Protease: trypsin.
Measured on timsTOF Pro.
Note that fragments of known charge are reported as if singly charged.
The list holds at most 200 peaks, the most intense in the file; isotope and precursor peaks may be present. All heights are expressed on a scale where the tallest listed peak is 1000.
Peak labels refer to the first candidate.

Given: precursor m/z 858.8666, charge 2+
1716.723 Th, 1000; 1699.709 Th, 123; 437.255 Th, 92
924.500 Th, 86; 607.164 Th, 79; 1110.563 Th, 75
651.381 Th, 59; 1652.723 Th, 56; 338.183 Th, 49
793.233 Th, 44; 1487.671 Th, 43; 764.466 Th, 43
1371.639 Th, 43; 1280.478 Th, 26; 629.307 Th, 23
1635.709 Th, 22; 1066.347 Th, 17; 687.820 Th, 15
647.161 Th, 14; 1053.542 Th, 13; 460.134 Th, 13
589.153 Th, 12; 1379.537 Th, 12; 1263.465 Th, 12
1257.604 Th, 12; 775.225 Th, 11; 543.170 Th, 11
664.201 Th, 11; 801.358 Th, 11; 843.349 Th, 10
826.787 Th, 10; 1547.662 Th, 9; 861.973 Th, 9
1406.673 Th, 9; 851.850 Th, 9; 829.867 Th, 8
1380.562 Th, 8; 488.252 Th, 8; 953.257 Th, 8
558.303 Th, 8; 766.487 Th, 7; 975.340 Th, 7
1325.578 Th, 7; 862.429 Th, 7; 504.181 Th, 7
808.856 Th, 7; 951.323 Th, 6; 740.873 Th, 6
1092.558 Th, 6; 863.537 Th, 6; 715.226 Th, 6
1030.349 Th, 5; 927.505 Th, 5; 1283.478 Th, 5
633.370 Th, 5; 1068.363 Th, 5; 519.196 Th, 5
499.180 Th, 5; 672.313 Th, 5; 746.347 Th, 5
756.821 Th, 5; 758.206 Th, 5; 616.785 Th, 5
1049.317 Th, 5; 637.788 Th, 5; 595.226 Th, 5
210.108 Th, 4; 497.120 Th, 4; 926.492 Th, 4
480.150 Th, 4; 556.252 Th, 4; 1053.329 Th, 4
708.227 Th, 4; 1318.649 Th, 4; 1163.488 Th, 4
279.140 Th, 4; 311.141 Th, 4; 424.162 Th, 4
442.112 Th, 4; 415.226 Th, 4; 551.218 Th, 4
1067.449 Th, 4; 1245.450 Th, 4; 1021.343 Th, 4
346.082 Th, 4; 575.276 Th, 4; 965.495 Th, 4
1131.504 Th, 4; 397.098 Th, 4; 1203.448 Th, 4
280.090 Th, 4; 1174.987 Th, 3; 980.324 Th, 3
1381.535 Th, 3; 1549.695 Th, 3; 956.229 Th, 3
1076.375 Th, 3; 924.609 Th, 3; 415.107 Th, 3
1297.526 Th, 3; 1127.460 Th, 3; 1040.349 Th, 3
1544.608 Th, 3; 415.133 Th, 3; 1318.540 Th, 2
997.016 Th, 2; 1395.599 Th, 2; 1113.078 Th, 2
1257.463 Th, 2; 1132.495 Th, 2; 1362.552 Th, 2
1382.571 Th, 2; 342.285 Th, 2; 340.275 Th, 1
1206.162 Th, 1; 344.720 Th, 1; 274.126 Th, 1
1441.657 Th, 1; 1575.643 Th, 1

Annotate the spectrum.
m/z 338.18: y2 +YR
m/z 437.26: y3 +V
m/z 651.38: y4 +K[hydroxyisobutyryl]
m/z 764.47: y5 +L
m/z 924.50: y6 +C[Carbamidomethyl]
m/z 1053.54: y7 +E
m/z 1110.56: y8 +G
m/z 1257.60: y9 +M[Oxidation]
m/z 629.31: y9 2+
m/z 1371.64: y10 +N
m/z 801.36: y12 2+ +DD
m/z 346.08: b3 +DDD
m/z 460.13: b4 +N
m/z 607.16: b5 +M[Oxidation]
m/z 664.20: b6 +G
m/z 793.23: b7 +E
m/z 953.26: b8 +C[Carbamidomethyl]
m/z 1066.35: b9 +L
m/z 1280.48: b10 +K[hydroxyisobutyryl]
m/z 1379.54: b11 +V
m/z 633.37: y4-H2O
m/z 1092.56: y8-H2O
m/z 543.17: b5-CH4SO
m/z 589.15: b5-H2O
m/z 647.16: b6-NH3
m/z 775.23: b7-H2O
m/z 1049.32: b9-NH3
m/z 1263.47: b10-NH3
m/z 1716.72: precursor
m/z 488.25: internal-C[Carbamidomethyl]LK[hydroxyisobutyryl]

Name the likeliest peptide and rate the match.
- DDDNM[Oxidation]GEC[Carbamidomethyl]LK[hydroxyisobutyryl]VYR - high, 90%

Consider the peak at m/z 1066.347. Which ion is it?
m/z: 1066.347 | Ion: b9 | Description: the first 9 residues (DDDNMGECL), charge 1+